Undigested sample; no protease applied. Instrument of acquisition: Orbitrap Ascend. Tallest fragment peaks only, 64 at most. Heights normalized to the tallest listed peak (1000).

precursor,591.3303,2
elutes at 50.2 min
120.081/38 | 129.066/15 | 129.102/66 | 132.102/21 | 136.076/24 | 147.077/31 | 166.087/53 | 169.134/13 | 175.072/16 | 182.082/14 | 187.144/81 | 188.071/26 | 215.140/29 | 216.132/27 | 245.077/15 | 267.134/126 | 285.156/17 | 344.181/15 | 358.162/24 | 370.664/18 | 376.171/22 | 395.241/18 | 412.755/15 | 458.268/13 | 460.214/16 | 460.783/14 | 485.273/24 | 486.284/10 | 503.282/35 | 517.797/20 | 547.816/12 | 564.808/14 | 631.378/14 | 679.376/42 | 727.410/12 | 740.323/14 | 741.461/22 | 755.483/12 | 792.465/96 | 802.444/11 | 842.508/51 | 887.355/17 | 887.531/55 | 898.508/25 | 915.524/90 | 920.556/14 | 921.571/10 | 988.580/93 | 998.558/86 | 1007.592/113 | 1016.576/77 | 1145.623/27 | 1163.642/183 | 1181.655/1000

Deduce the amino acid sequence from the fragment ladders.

Given a precursor m/z of 591.3303 and a charge of 2+, the neutral mass equals 1180.646 Da.

The y ladder begins at 19.018 (water plus a proton) and is read from the C-terminus:
y1 166.087: +147.069 = F
y2 267.134: +101.047 = T
y ion 679.376: +412.242 = residues left unassigned
y ion 792.465: +113.089 = L/I
y ion 920.556: +128.091 = K
y ion 1007.592: +87.036 = S
Gap from the last y ion to MH+: 174.06 = perhaps A + C, or S + S (order unknown)

Series: b; read from: N-terminus; start: a proton (1.007):
b2 175.072: +174.065 = perhaps A + C, or S + S (order unknown)
b ion 503.282: +328.210 = residues left unassigned
b ion 631.378: +128.096 = K
b ion 802.444: +171.066 = perhaps G + N (order unknown)
b ion 915.524: +113.080 = L/I
b ion 1016.576: +101.052 = T
From the last b ion up to MH+ less water: 147.07 = F

Together the steps give [gap 174.065]SKLK[gap 171.066]LTF, with each open stretch written as its mass. Each L may be isoleucine.

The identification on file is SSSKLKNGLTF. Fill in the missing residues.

174.065 = SS (calculated 174.064)
171.066 = NG (calculated 171.064)
Calculated mass 1180.645 Da; observed 1180.646 Da.

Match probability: 99%
Peak labels: {"F immonium": 120.081, "a2": 147.077, "y1": 166.087, "b2": 175.072, "y2": 267.134, "NGL internal": 285.156, "b9^2": 458.268, "y8^2": 460.783, "b5-H2O": 485.273, "b5": 503.282, "y10^2": 547.816, "b6": 631.378, "y6": 679.376, "b7-H2O": 727.410, "y7": 792.465, "b8": 802.444, "a9": 887.531, "b9-NH3": 898.508, "b9": 915.524, "y8": 920.556, "a10": 988.580, "b10-H2O": 998.558, "y9": 1007.592, "b10": 1016.576, "p": 1181.655}